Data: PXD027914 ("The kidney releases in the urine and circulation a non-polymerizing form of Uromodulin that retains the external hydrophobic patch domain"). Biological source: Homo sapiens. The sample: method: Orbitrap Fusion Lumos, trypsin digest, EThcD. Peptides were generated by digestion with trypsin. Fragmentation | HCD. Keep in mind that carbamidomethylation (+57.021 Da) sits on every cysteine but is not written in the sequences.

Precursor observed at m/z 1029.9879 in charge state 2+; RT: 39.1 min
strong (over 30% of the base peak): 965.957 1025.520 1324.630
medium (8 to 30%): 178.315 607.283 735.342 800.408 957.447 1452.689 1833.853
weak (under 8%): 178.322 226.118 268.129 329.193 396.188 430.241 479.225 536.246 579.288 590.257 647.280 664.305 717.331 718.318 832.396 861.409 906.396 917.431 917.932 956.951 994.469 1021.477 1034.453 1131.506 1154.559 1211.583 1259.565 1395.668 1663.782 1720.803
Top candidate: AGPP(ox)GPNGAP(ox)GEPQPCLTGPR [0.90]
PTMs: oxidation on P4 and oxidation on P10 | Share of listed intensity explained: 95% | Bonds covered: 15 of 20 | Order taken from the database: P6-N7, P15-L17, G19-R21
Marked peaks:
b3	226.118
internal-GPP(ox)	268.129
y3	329.193
b5	396.188
y4	430.241
internal-PP(ox)GPN	479.225
internal-PP(ox)GPNG	536.246
a7	579.288
b7-NH3	590.257
b7	607.283
b8-NH3	647.280
b8	664.305
b9-H2O	717.331
b9-NH3	718.318
b9	735.342
y7	800.408
y16++	832.396
y18++	917.431
y18++ M+1	917.932
y19-H2O++	956.951
y19-NH3++	957.447
y19++	965.957
y20++	994.469
prec-NH3++	1021.477
y9	1025.520
b12	1034.453
b13	1131.506
y10	1154.559
y11	1211.583
b14	1259.565
y12	1324.630
y13	1395.668
y14	1452.689
y16	1663.782
y17	1720.803
y18	1833.853